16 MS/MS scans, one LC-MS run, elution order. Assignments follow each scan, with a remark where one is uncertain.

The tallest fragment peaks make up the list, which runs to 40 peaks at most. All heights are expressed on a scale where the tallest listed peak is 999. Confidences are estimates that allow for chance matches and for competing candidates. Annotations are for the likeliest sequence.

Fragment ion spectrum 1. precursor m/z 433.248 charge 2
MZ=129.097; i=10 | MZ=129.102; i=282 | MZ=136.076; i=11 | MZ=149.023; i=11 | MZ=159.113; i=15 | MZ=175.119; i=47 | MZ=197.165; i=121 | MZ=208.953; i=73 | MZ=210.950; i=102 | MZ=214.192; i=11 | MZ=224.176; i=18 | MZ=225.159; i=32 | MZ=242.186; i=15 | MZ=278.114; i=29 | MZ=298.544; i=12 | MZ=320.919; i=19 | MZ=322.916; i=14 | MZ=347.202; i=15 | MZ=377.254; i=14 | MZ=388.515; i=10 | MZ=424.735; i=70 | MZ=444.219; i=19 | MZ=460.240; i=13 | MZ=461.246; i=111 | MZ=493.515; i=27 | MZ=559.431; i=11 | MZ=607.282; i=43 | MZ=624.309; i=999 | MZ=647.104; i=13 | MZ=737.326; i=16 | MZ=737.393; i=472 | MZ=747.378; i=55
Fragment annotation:
m/z 175.119: y1 +R
m/z 347.202: y3 +TA
m/z 461.246: y4 +N
m/z 624.309: y5 +Y
m/z 737.393: y6 +I
m/z 242.186: b2 +KI
m/z 444.219: y4-NH3
m/z 607.282: y5-NH3
m/z 224.176: b2-H2O
m/z 225.159: b2-NH3
m/z 214.192: a2
m/z 377.254: a3
m/z 424.735: p-NH3²⁺
m/z 278.114: int YN
m/z 136.076: imm(Y)
Peptide candidates:
1) KIYNTAR [high]

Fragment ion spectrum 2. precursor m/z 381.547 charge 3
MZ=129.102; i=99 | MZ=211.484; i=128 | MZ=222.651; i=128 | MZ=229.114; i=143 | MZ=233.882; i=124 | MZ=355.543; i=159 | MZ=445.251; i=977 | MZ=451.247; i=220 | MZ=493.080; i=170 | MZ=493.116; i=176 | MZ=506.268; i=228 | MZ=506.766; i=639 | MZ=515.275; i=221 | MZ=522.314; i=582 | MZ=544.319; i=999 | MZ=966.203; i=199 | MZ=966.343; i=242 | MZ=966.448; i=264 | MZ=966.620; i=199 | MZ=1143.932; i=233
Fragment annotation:
m/z 445.251: y4
m/z 544.319: y5 +V
m/z 451.247: y8²⁺ +DNK
m/z 515.275: y9²⁺ +Q
m/z 506.268: y9-H2O²⁺
m/z 506.766: y9-NH3²⁺
Peptide candidates:
1) IQDNKVVNGR [high]

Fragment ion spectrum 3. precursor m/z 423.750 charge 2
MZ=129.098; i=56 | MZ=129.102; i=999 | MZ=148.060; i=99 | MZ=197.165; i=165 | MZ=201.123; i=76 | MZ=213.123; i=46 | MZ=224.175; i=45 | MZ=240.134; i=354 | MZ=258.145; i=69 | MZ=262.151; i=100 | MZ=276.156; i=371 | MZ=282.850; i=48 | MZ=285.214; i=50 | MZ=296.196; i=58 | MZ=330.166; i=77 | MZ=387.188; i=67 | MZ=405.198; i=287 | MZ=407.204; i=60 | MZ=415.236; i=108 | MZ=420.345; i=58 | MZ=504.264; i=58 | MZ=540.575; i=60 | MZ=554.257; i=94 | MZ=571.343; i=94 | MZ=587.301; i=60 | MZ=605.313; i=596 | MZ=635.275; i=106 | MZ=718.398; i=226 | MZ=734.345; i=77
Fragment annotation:
m/z 148.060: y1 +E
m/z 276.156: y2 +K
m/z 405.198: y3 +E
m/z 504.264: y4 +V
m/z 605.313: y5 +T
m/z 718.398: y6 +I
m/z 571.343: b5
m/z 258.145: y2-H2O
m/z 387.188: y3-H2O
m/z 587.301: y5-H2O
m/z 224.175: b2-H2O
m/z 415.236: p-NH3²⁺
m/z 201.123: int TV
m/z 330.166: int TVE
Peptide candidates:
1) KITVEKE [very high]

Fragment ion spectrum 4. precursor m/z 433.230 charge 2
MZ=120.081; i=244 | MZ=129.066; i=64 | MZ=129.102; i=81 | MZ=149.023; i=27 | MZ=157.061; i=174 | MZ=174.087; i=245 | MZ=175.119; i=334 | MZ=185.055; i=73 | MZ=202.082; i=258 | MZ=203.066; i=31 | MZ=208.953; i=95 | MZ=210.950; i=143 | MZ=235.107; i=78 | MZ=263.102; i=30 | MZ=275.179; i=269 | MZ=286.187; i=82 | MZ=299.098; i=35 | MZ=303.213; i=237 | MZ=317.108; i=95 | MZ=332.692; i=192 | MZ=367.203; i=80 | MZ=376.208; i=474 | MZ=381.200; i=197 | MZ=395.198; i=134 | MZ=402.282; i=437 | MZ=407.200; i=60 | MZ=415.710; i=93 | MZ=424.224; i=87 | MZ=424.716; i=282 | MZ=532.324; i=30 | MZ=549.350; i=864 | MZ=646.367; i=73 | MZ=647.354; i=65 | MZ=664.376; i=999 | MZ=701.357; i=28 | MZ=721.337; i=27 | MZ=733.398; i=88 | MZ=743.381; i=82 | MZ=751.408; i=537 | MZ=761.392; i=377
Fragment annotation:
m/z 175.119: y1 +R
m/z 303.213: y2 +K
m/z 402.282: y3 +V
m/z 549.350: y4 +F
m/z 275.179: y4²⁺
m/z 664.376: y5 +D
m/z 332.692: y5²⁺
m/z 751.408: y6 +S
m/z 376.208: y6²⁺
m/z 202.082: b2 +NS
m/z 317.108: b3 +D
m/z 286.187: y2-NH3
m/z 532.324: y4-NH3
m/z 646.367: y5-H2O
m/z 647.354: y5-NH3
m/z 733.398: y6-H2O
m/z 367.203: y6-H2O²⁺
m/z 185.055: b2-NH3
m/z 299.098: b3-H2O
m/z 174.087: a2
m/z 424.224: p-H2O²⁺
m/z 424.716: p-NH3²⁺
m/z 203.066: int SD
m/z 235.107: int DF-CO
m/z 263.102: int DF
m/z 120.081: imm(F)
Peptide candidates:
1) NSDFVKR [high]

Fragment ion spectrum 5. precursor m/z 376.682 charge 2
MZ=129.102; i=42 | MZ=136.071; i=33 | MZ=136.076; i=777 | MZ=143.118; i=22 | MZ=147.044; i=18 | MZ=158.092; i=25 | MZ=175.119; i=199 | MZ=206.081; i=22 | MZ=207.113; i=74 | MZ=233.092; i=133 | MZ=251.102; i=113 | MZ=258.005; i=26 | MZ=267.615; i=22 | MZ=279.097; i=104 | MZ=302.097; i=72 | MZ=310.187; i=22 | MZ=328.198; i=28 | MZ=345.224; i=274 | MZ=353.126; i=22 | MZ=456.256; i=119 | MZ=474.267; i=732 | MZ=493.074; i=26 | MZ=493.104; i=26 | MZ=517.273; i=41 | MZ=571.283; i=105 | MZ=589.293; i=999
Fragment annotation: no assignments
Peptide candidates: no reliable match

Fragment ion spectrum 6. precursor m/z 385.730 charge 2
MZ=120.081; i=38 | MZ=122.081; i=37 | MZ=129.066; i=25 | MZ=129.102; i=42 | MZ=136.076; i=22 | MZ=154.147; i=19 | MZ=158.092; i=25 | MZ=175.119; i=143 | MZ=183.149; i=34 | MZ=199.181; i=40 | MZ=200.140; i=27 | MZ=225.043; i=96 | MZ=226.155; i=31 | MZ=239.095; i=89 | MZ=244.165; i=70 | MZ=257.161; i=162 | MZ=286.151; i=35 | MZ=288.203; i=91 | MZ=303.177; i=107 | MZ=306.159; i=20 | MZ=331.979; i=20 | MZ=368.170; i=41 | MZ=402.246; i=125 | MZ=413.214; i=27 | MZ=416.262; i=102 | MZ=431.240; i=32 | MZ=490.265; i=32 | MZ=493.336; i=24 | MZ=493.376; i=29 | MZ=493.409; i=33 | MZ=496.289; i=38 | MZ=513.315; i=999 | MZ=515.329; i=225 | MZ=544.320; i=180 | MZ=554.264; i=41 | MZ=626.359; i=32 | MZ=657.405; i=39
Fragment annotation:
m/z 175.119: y1 +R
m/z 303.177: y2 +Q
m/z 416.262: y3 +I
m/z 513.315: y4 +P
m/z 257.161: y4²⁺
m/z 158.092: y1-NH3
m/z 286.151: y2-NH3
m/z 496.289: y4-NH3
Peptide candidates:
1) SGIPIQR [moderate]

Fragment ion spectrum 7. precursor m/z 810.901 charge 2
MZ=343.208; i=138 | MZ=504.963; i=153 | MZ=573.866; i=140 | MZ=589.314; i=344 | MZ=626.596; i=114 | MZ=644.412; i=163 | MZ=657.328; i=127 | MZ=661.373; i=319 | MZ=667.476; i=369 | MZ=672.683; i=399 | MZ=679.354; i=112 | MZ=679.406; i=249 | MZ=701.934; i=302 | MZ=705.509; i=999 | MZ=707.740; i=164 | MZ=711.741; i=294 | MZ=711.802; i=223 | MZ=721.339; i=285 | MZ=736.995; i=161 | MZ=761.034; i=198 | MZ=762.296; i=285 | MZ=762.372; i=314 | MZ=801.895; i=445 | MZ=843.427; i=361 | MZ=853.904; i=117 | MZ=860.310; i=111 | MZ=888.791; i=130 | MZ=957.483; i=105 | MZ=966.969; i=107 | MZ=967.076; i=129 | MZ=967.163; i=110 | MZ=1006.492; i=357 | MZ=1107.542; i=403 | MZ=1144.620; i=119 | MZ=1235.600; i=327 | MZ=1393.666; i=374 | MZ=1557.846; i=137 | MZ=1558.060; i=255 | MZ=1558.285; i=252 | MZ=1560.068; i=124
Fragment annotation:
m/z 1393.666: y12
m/z 801.895: p-H2O²⁺
Peptide candidates:
1) LNNNYQNKDDVVGK [low]

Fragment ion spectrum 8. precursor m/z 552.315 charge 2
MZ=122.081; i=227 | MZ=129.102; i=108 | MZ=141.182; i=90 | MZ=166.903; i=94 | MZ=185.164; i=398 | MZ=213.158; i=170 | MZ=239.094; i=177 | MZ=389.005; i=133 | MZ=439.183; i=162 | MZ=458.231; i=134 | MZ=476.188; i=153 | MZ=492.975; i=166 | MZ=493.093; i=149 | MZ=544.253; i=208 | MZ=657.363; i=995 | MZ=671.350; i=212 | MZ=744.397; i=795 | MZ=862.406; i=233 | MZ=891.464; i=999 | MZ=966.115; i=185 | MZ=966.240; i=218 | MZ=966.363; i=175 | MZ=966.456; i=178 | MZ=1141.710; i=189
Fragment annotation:
m/z 657.363: y5
m/z 744.397: y6 +S
m/z 891.464: y7 +F
m/z 213.158: b2 +VL
m/z 129.102: y1-H2O
m/z 185.164: a2
Peptide candidates:
1) VLFSPQREK [moderate]

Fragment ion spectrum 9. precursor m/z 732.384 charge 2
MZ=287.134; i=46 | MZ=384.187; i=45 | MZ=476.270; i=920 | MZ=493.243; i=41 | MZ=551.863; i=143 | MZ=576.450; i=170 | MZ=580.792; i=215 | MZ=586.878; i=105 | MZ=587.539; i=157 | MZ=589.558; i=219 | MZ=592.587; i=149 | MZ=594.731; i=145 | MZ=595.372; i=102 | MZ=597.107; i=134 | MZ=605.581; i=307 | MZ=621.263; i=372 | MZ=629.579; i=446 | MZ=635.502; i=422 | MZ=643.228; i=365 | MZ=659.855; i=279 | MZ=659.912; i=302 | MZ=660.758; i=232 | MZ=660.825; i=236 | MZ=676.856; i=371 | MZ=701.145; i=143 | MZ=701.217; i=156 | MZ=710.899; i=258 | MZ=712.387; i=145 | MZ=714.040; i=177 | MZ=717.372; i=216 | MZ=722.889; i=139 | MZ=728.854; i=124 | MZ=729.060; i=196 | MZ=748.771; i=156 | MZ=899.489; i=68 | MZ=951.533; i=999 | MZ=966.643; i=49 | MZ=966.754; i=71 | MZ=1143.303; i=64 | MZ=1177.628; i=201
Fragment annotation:
m/z 951.533: y8
m/z 476.270: y8²⁺
m/z 1177.628: y10 +PE
m/z 287.134: b3 +ATN
m/z 384.187: b4 +P
Peptide candidates:
1) ATNPEPPINVQQR [low]

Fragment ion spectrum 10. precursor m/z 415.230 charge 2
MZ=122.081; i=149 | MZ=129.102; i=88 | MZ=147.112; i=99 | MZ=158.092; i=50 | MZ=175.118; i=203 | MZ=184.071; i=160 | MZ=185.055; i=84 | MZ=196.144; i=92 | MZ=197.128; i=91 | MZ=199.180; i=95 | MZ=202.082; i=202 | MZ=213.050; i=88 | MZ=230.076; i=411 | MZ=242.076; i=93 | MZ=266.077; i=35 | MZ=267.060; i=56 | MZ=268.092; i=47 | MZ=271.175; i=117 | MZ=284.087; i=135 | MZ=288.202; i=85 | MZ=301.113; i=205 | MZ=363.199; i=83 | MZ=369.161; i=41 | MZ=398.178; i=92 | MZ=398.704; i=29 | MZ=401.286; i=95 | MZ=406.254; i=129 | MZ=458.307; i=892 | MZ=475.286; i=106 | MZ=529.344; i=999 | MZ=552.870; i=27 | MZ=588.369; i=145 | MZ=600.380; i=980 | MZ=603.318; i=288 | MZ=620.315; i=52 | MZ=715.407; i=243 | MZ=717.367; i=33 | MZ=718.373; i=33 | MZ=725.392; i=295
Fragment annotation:
m/z 175.118: y1 +R
m/z 288.202: y2 +L
m/z 401.286: y3 +L
m/z 458.307: y4 +G
m/z 529.344: y5 +A
m/z 600.380: y6 +A
m/z 715.407: y7 +D
m/z 230.076: b2 +ND
m/z 301.113: b3 +A
m/z 158.092: y1-NH3
m/z 271.175: y2-NH3
m/z 213.050: b2-NH3
m/z 284.087: b3-NH3
m/z 202.082: a2
Peptide candidates:
1) NDAAGLLR [very high]

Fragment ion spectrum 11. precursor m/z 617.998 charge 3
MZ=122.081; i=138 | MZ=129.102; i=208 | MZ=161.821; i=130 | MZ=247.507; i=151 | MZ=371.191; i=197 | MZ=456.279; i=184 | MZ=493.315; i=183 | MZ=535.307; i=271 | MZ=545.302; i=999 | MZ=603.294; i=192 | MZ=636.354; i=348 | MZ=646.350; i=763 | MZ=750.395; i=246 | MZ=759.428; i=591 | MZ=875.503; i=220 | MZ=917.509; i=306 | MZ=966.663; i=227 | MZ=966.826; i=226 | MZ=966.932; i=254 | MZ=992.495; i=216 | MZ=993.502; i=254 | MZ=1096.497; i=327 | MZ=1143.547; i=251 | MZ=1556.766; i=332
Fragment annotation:
m/z 535.307: y5
m/z 636.354: y6 +T
m/z 750.395: y7 +N
m/z 992.495: y9 +NQ
m/z 456.279: b4
m/z 129.102: y1-H2O
m/z 993.502: y9 M+1
Peptide candidates:
1) IKDVLYQNQNTTSSLK [high]

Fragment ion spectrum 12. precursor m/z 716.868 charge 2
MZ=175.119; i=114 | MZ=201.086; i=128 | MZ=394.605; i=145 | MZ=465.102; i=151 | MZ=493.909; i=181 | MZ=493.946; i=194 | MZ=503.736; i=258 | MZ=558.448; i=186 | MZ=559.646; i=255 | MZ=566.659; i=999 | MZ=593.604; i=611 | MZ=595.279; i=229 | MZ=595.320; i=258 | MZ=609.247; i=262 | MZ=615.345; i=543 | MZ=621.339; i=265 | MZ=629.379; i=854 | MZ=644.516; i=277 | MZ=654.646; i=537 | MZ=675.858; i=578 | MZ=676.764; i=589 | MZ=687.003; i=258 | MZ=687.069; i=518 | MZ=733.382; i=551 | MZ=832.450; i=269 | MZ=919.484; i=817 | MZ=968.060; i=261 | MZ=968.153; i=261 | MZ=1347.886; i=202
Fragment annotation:
m/z 175.119: y1 +R
m/z 733.382: y6
m/z 832.450: y7 +V
m/z 919.484: y8 +S
m/z 201.086: b2 +EA
Peptide candidates:
1) EAEALSVSTQELR [high]

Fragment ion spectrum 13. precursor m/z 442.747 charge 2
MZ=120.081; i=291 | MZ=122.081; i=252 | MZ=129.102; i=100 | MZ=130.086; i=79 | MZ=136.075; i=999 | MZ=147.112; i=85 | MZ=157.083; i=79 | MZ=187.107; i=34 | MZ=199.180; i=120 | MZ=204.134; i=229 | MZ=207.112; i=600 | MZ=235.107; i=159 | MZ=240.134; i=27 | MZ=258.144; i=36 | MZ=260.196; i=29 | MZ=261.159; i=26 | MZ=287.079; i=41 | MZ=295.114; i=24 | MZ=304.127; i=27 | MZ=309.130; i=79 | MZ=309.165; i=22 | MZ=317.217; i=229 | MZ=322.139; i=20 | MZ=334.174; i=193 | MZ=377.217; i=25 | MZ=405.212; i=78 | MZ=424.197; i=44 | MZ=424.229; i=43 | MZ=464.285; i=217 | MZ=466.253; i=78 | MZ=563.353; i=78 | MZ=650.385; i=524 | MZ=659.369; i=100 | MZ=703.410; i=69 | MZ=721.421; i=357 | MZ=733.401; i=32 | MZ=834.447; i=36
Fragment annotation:
m/z 147.112: y1 +K
m/z 204.134: y2 +G
m/z 317.217: y3 +L
m/z 464.285: y4 +F
m/z 563.353: y5 +V
m/z 650.385: y6 +S
m/z 721.421: y7 +A
m/z 235.107: b2 +YA
m/z 322.139: b3 +S
m/z 129.102: y1-H2O
m/z 130.086: y1-NH3
m/z 187.107: y2-NH3
m/z 703.410: y7-H2O
m/z 304.127: b3-H2O
m/z 207.112: a2
m/z 240.134: int ASV-H2O
m/z 258.144: int ASV
m/z 261.159: int FL
m/z 334.174: int SVF
m/z 405.212: int ASVF
m/z 120.081: imm(F)
m/z 136.075: imm(Y)
Peptide candidates:
1) YASVFLGK [very high]

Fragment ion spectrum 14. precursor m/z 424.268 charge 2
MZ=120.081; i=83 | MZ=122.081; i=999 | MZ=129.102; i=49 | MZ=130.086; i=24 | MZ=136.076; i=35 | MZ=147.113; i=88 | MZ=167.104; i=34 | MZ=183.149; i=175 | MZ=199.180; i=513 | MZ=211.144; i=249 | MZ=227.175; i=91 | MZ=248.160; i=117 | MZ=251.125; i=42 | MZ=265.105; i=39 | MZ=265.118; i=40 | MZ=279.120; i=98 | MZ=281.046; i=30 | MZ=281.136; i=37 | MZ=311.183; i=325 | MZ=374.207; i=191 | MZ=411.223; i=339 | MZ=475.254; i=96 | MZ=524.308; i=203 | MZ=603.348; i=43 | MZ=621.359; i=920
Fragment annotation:
m/z 147.113: y1 +K
m/z 248.160: y2 +T
m/z 411.223: y3 +Y
m/z 524.308: y4 +L
m/z 621.359: y5 +P
m/z 311.183: y5²⁺
m/z 227.175: b2 +IL
m/z 129.102: y1-H2O
m/z 130.086: y1-NH3
m/z 603.348: y5-H2O
m/z 199.180: a2
m/z 183.149: int LP-CO
m/z 211.144: int LP
m/z 265.118: int YT
m/z 374.207: int PLY
m/z 475.254: int PLYT
m/z 136.076: imm(Y)
Peptide candidates:
1) ILPLYTK [high]

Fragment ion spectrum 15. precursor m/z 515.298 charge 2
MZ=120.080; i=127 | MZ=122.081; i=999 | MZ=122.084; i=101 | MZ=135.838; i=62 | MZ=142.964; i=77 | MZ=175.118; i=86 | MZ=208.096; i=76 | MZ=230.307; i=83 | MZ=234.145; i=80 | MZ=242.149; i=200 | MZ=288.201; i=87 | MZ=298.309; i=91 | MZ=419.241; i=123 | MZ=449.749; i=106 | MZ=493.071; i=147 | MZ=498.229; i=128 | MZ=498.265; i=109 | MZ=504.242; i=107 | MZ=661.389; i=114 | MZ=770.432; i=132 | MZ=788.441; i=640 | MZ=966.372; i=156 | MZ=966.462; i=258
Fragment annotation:
m/z 175.118: y1 +R
m/z 288.201: y2 +L
m/z 419.241: y3 +M
m/z 788.441: y6 +QLQ
m/z 242.149: b2 +LQ
m/z 498.265: int QQLQ
Peptide candidates:
1) LQQLQMLR [high]

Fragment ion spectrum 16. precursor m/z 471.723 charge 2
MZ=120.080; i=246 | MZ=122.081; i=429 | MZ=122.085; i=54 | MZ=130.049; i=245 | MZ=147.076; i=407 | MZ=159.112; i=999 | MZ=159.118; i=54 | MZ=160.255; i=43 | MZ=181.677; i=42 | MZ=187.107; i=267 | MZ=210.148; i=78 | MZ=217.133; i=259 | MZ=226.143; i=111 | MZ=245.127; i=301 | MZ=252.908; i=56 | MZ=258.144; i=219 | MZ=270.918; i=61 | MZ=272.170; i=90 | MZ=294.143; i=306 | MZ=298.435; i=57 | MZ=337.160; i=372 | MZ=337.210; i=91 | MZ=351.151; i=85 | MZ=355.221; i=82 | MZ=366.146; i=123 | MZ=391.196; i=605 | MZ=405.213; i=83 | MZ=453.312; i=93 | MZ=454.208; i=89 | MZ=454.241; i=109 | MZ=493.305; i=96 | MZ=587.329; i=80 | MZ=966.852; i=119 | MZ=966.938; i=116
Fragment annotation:
m/z 147.076: y1 +Q
m/z 294.143: y2 +F
m/z 391.196: y3 +P
m/z 187.107: b2 +SV
m/z 258.144: b3 +A
m/z 405.213: b4 +F
m/z 130.049: y1-NH3
m/z 159.112: a2
m/z 217.133: int PF-CO
m/z 245.127: int PF
m/z 366.146: int AFM[Oxidation]
m/z 120.080: imm(F)
Peptide candidates:
1) SVAFM[Oxidation]PFQ [high]

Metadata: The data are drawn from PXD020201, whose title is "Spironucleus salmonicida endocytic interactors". The material is from Spironucleus salmonicida. Recorded for this sample: extract: native anti-HA co-immunoprecipitation eluate. For digestion, trypsin was used. Instrument = Orbitrap Fusion Lumos.